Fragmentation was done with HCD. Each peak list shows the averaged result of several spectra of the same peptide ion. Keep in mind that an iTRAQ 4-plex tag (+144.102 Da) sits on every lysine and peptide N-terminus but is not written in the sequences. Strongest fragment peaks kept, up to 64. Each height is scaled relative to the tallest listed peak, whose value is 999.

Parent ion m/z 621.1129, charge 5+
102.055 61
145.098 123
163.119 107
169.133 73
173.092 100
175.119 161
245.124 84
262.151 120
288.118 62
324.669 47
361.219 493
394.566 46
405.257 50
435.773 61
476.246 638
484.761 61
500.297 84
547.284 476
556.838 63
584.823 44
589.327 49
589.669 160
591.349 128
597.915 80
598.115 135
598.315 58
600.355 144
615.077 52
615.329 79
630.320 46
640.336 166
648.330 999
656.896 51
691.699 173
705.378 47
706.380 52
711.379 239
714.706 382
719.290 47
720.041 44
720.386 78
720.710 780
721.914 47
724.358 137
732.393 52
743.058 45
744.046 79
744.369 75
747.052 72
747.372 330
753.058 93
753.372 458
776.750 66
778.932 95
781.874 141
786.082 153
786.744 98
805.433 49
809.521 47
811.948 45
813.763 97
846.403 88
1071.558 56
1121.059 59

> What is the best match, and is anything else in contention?
  KIS[+79.9663]RDELSLEDSSRGESPVTADVSR (prob. 0.99)

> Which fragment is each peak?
{"y6": 648.330, "y4": 476.246, "y3": 361.219, "y5": 547.284, "b17(3+)": 753.372, "b8-H2O(2+)": 640.336, "y1": 175.119, "b8-H3PO4(2+)": 600.355, "y15(2+)": 781.874, "y14(2+)": 724.358, "internal TA-CO": 145.098, "y2": 262.151, "internal TA": 173.092, "b11-H3PO4(2+)": 778.932, "y16(2+)": 846.403, "y2-NH3": 245.124, "b6-H3PO4(2+)": 500.297, "b7-H3PO4(2+)": 556.838, "internal TAD": 288.118, "b5(2+)": 484.761, "b5-H3PO4(2+)": 435.773, "imm(E)": 102.055, "b9-H3PO4(2+)": 656.896, "y6(2+)": 324.669, "y6-H2O": 630.320}

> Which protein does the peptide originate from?
Stromal interaction molecule 2 (Stim2, P83093), residues 624 to 648.

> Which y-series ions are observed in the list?
y1, y2, y3, y4, y5, y6, y14, y15 and y16.

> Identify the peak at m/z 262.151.
m/z 262.151 is y2: the last 2 residues (SR), charge 1+.